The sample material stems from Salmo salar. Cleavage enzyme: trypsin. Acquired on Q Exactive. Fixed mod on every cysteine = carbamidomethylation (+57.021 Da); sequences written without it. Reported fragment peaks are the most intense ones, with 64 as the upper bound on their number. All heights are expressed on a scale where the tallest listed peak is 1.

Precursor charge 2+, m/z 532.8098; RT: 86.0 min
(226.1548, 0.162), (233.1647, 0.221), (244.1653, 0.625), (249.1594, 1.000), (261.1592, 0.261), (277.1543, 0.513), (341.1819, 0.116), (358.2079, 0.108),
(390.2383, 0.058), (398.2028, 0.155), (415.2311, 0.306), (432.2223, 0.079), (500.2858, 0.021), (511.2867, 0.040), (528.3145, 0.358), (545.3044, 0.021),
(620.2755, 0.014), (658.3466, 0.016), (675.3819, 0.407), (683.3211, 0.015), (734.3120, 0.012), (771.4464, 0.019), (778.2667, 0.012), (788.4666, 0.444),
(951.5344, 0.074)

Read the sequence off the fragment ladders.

Precursor m/z 532.8098 at 2+ works out to 1063.605 Da neutral mass.

The y series is read from the C-terminus and starts from water plus a proton (19.018):
y2 244.1653: +225.1475 = a gap (could be K + P, in either order)
y3 358.2079: +114.0426 = N
y4 415.2311: +57.0232 = G
y5 528.3145: +113.0834 = L/I
y6 675.3819: +147.0674 = F
y7 788.4666: +113.0847 = L/I
y8 951.5344: +163.0678 = Y
MH+ minus the last y ion: 113.08 = L/I

b series, reading in from the N-terminus, initial value a proton (1.007):
b2 277.1543: +276.1470 = a gap (could be L/I + Y, in either order)
b3 390.2383: +113.0840 = L/I

Partial sequence: LYLFLGN[225.1475 Da]. Leu and Ile weigh the same, so both are written L.

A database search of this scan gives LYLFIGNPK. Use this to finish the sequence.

The gap of 225.1475 is PK, calculated 225.148.
Calculated mass 1063.607 Da; observed 1063.605 Da.

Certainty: 0.99
Ions assigned: 226.1548 = y2-H2O | 233.1647 = internal LF-CO | 244.1653 = y2 | 249.1594 = a2 | 261.1592 = internal LF | 277.1543 = b2 | 341.1819 = y3-NH3 | 358.2079 = y3 | 390.2383 = b3 | 398.2028 = y4-NH3 | 415.2311 = y4 | 432.2223 = internal FIGN | 511.2867 = y5-NH3 | 528.3145 = y5 | 675.3819 = y6 | 771.4464 = y7-NH3 | 788.4666 = y7 | 951.5344 = y8